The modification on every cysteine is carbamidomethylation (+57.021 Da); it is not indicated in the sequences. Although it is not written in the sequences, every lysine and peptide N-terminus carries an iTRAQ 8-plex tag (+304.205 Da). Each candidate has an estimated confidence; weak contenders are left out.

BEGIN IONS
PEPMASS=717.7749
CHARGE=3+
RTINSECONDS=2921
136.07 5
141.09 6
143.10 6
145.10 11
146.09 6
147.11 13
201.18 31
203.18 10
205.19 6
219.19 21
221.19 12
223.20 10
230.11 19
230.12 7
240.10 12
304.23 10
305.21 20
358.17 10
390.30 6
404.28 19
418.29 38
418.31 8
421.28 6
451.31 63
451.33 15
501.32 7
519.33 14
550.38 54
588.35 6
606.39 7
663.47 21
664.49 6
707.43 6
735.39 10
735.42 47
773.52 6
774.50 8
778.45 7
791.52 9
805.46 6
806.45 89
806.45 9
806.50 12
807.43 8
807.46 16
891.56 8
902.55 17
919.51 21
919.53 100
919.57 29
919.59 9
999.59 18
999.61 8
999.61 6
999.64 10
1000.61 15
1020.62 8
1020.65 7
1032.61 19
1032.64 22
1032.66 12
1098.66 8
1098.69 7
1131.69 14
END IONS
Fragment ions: 230.11 is internal TQ, 305.21 is tag ion, 358.17 is internal TQQ, 390.30 is a(1), 418.29 is b(1), 451.31 is y(1), 501.32 is b(2)-H2O, 550.38 is y(2), 588.35 is b(3)-H2O, 606.39 is b(3), 663.47 is y(3), 735.42 is b(4), 773.52 is y(4)-H2O, 774.50 is y(4)-NH3, 778.45 is a(5), 791.52 is y(4), 806.45 is b(5), 902.55 is y(5)-NH3, 919.53 is b(6), 919.59 is y(5), 1020.65 is y(6), 1032.64 is b(7), 1131.69 is b(8)
Candidate sequences:
1. ITSEALLVTQQLVK: 0.99
Theoretical neutral mass: 2150.3136 Da
Bond coverage: 12 of 13
Taxon: Mus musculus

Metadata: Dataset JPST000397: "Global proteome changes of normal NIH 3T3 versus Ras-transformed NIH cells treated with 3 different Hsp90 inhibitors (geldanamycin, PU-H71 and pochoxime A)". The sample comes from Mus musculus. Sample conditions: material: cultured fibroblast cells; time: 24 h treatment; medium: DMEM with 10% fetal bovine serum; mixed in run: normal NIH-3T3 and Ras-transformed NIH-3T3 cells treated with vehicle (DMSO), geldanamycin, PU-H71 or pochoxime A. Protease for the digest: trypsin. Measurements were performed with TripleTOF 5600 as the instrument.